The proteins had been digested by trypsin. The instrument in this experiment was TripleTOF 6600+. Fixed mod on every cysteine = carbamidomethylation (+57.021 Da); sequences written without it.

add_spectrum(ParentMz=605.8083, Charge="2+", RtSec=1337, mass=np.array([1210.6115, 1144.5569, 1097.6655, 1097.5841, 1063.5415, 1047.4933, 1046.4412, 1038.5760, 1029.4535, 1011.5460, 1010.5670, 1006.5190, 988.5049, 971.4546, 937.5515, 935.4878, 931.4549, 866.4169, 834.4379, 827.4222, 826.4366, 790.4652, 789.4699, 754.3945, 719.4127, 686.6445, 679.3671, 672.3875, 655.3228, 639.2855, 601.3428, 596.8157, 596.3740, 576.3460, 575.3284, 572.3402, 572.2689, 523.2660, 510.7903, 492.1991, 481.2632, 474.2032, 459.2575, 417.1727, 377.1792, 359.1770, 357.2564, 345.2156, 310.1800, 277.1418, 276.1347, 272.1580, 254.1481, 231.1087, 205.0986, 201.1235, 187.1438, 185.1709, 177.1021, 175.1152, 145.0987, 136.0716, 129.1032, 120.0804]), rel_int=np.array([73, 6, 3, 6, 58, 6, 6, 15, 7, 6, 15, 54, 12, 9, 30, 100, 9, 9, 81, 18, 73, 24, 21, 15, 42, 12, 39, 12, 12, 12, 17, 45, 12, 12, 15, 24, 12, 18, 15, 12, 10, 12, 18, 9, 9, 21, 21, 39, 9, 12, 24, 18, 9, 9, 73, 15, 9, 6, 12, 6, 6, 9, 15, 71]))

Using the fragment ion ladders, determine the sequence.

Precursor: m/z 605.8083; charge: 2+; neutral mass: 1209.602 Da.

y ions, from the C-terminus, starting at water plus a proton (19.018):
y? 345.2156: +326.1978 = a gap that this step does not resolve
y? 459.2575: +114.0419 = N
y? 572.3402: +113.0827 = L/I
y? 719.4127: +147.0725 = F
y? 834.4379: +115.0252 = D
y? 935.4878: +101.0499 = T
y? 1006.5190: +71.0312 = A
y? 1063.5415: +57.0225 = G
From: last y ion; to: whole peptide (MH+); difference: 147.07 = F

Beginning at a proton (1.007), read the b ions from the N-terminus:
b2 205.0986: +204.0913 = possibly F + G
b3 276.1347: +71.0361 = A
b4 377.1792: +101.0445 = T
b5 492.1991: +115.0199 = D
b6 639.2855: +147.0864 = F
b8 866.4169: +227.1314 = possibly A + R, or L/I + N, or Q + V
End of the b ladder to MH+ - H2O: 326.18 = a gap that this step does not resolve

So far the sequence reads FGATDFLN[326.1978 Da], with masses in place of the unread parts. I and L are not distinguished.

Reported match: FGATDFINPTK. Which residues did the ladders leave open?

326.1978 Da is PTK, whose residues add up to 326.195.
The whole peptide comes to 1209.603 Da, against 1209.602 measured.

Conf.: 99%
Interpreted peaks: {"y3+": 345.2156, "y4+": 459.2575, "y5+": 572.3402, "y6+": 719.4127, "y7+": 834.4379, "y8+": 935.4878, "y9+": 1006.5190, "y10+": 1063.5415, "b2+": 205.0986, "b3+": 276.1347, "b4+": 377.1792, "b5+": 492.1991, "b6+": 639.2855, "b8+": 866.4169, "y1-H2O+": 129.1032, "y9-H2O+": 988.5049, "y10-H2O++": 523.2660, "b4-H2O+": 359.1770, "b5-H2O+": 474.2032, "b10-NH3+": 1047.4933, "a2+": 177.1021, "precursor+": 1210.6115, "immonium F": 120.0804}